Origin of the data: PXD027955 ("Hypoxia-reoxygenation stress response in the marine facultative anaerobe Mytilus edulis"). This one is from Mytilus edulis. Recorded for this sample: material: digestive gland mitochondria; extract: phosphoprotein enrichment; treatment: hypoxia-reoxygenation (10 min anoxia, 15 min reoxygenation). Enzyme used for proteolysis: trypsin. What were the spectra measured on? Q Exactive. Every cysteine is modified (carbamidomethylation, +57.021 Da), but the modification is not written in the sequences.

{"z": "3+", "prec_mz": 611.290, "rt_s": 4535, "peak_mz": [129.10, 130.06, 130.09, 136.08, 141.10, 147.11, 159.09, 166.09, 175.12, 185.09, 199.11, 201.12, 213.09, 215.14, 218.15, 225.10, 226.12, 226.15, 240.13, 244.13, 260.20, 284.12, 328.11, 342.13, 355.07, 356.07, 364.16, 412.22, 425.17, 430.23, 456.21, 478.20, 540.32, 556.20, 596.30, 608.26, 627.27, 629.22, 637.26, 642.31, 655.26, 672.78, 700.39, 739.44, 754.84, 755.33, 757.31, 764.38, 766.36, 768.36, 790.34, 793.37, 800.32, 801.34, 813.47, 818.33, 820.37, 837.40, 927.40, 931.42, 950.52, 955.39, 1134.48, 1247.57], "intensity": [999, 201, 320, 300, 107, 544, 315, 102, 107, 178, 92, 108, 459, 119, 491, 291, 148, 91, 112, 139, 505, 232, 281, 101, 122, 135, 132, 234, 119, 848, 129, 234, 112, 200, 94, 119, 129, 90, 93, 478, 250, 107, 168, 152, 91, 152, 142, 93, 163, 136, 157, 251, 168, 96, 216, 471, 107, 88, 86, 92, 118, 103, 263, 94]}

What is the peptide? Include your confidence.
{"HSSDEVYHIM(ox)ELDLK": "confident"}

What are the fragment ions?
m/z 129.10: y1-18
m/z 130.09: y1-17
m/z 136.08: immonium Y
m/z 147.11: y1
m/z 225.10: b2
m/z 260.20: y2
m/z 430.23: y7-18^2+
m/z 478.20: b8^2+
m/z 556.20: b5
m/z 608.26: b10^2+
m/z 627.27: a6
m/z 637.26: b6-18
m/z 655.26: b6
m/z 672.78: b11^2+
m/z 700.39: y6-64
m/z 764.38: y6
m/z 800.32: b7-18
m/z 813.47: y7-64
m/z 818.33: b7
m/z 950.52: y8-64
m/z 955.39: b8

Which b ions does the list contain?
b2, b5, b6, b7, b8, b10 and b11.

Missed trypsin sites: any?
Missed sites: 0.

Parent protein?
Failed axon connections homolog (MEDL_21447, A0A8S3RQK6), residues 187 to 201.